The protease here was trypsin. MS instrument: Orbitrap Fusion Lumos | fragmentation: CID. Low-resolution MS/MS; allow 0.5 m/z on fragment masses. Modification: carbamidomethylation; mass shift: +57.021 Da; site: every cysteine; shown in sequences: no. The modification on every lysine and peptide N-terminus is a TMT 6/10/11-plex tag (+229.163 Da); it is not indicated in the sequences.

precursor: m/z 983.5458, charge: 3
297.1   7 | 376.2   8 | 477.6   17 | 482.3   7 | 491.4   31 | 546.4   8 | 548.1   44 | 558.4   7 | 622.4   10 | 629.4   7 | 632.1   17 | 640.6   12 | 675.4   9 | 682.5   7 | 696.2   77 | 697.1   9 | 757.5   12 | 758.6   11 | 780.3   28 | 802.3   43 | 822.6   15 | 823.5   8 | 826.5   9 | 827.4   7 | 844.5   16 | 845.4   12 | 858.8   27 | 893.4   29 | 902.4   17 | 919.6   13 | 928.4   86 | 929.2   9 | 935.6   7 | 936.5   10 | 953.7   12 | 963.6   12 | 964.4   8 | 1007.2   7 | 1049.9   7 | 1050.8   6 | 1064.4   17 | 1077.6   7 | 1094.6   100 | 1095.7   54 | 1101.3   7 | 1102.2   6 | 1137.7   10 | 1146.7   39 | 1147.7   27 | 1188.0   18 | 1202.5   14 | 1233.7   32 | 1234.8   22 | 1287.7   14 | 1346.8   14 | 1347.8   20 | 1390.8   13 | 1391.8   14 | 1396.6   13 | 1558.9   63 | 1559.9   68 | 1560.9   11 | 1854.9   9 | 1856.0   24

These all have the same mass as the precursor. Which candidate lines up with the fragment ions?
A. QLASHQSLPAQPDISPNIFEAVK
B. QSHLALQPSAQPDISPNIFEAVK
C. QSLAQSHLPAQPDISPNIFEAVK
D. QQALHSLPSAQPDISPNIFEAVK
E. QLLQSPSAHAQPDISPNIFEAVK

Answer: C, QSLAQSHLPAQPDISPNIFEAVK.

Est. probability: 99%
Marked peaks: {"1094.6": "b8", "928.4": "y15²⁺", "696.2": "b11²⁺", "1559.9": "y12 isotope", "1558.9": "y12", "1095.7": "b8 isotope", "548.1": "b8²⁺", "802.3": "b13²⁺", "1146.7": "y8", "1233.7": "y9", "491.4": "b7²⁺", "780.3": "y12²⁺", "1147.7": "y8 isotope", "902.4": "b15²⁺", "632.1": "b10²⁺", "1064.4": "b18²⁺", "844.5": "b6", "822.6": "y5", "1202.5": "b20²⁺", "1346.8": "y10", "1390.8": "b11", "757.5": "b5", "963.6": "b7-H2O", "1137.7": "b19²⁺", "675.4": "y4", "826.5": "b6-H2O", "1854.9": "y15", "964.4": "b7-H2O isotope", "823.5": "y5 isotope", "376.2": "y1", "546.4": "y3", "558.4": "b3", "935.6": "y6", "629.4": "b4", "1077.6": "b8-NH3"}